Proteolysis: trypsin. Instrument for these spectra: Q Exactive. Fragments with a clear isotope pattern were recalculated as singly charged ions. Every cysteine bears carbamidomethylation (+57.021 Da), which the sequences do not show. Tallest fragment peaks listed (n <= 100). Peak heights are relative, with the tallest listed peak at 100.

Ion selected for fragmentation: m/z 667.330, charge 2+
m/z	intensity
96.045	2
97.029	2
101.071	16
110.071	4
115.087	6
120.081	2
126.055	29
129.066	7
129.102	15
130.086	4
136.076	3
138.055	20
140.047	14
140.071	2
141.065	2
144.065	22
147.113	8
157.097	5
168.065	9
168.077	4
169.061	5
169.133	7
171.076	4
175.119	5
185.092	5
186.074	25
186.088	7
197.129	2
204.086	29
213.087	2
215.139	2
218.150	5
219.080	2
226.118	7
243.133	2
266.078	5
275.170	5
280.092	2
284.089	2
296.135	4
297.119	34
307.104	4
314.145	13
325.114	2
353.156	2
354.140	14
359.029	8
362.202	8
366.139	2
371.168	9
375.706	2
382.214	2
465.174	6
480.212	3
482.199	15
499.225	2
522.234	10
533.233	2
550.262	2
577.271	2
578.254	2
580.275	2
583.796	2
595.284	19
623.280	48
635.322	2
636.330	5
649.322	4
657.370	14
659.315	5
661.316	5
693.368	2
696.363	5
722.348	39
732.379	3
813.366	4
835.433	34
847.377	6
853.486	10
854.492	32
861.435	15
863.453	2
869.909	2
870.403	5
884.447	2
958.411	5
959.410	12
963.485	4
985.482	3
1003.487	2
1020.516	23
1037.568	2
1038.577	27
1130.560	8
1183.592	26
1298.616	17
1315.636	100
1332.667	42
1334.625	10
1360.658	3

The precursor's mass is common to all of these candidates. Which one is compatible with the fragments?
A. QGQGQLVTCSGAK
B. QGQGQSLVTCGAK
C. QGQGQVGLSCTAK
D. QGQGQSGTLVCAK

Best fit: A
Matched b and y ions by option: 14 for A, 11 for B, 9 for C and 9 for D.

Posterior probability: 99%
Ion assignments:
a1 101.071
y1-H2O 129.102
y1-NH3 130.086
y1 147.113
b2-H2O 168.077
b2-NH3 169.061
b2 186.088
y2 218.150
y3 275.170
b3-H2O 296.135
b3-NH3 297.119
b3 314.145
b4-H2O 353.156
b4-NH3 354.140
y4 362.202
b4 371.168
b5-NH3 482.199
b5 499.225
y5 522.234
b6-NH3 595.284
y6 623.280
b7-H2O 693.368
y7 722.348
y8 835.433
y9 963.485
y10-NH3 1003.487
y10 1020.516
y11-H2O 1130.560